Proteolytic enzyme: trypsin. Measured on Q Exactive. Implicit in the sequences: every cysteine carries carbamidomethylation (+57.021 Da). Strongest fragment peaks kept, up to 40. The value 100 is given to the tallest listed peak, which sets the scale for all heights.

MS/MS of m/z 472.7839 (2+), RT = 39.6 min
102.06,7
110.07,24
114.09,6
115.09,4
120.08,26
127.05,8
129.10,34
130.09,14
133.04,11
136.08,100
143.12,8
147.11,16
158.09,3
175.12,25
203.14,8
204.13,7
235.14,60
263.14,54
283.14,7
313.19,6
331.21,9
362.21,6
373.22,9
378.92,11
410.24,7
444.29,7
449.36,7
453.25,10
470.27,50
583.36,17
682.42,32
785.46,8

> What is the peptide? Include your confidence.
VYVLPPTR, 0.99

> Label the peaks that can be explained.
  175.12 y1
  373.22 y3
  470.27 y4
  583.36 y5
  682.42 y6
  263.14 b2
  362.21 b3
  158.09 y1-NH3
  453.25 y4-NH3
  235.14 a2
  136.08 Imm-Y